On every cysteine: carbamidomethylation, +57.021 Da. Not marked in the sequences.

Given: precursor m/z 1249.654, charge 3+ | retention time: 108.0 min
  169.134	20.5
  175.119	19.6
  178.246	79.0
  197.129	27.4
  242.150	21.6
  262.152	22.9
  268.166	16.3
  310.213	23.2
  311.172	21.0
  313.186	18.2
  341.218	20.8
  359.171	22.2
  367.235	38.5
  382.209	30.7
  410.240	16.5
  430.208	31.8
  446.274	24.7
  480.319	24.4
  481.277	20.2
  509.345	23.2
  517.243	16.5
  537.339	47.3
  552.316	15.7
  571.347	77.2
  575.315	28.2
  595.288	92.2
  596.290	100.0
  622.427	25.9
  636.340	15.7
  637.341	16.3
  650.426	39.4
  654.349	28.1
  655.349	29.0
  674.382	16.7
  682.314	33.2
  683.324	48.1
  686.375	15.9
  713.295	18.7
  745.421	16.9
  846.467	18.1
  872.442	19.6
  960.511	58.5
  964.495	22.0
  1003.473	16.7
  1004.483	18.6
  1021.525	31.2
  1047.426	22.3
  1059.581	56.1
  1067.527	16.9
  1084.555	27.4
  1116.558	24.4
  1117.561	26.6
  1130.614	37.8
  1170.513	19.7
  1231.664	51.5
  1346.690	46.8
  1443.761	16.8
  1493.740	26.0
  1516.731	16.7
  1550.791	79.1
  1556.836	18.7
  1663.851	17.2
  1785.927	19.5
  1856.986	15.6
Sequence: GLPVIGIPGTIDNDIAGTDYTIGFDTAVNTAVEAISR
How sure: 90%
Formula: C165H264N42O57
Calculated mass: 3745.9050 Da
Cleavages seen: 20 of 36
Order not shown by the fragments: G1-P3, P8-D19, Y20-T21, G23-F24, A34-I35
Ions assigned:
- 175.12: y1+ +R
- 262.15: y2+ +S
- 446.27: y4+ +AI
- 575.32: y5+ +E
- 674.38: y6+ +V
- 745.42: y7+ +A
- 846.47: y8+ +T
- 960.51: y9+ +N
- 1059.58: y10+ +V
- 1130.61: y11+ +A
- 1231.66: y12+ +T
- 1346.69: y13+ +D
- 1550.79: y15+ +GF
- 1663.85: y16+ +I
- 964.50: y18++ +YT
- 268.17: b3+ +GLP
- 367.24: b4+ +V
- 480.32: b5+ +I
- 537.34: b6+ +G
- 650.43: b7+ +I
- 509.35: a6+
- 622.43: a7+
- 310.21: internal LPV
Likely interfering peptide: AAVASVAAATQLNLVLMADDPDVLK [z=2] - b3+ 242.15, b4+ 313.19, y5+ 571.35, y6+ 686.38, y8+ 872.44, y9+ 1003.47, y10+ 1116.56

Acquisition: Species: Moorella thermoacetica ATCC 39073. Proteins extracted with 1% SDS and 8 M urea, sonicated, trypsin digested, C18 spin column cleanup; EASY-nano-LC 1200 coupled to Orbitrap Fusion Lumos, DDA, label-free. Experimental condition: strain: ATCC 39073. Protease used: trypsin. Instrument: Orbitrap Fusion Lumos (fragmentation by HCD).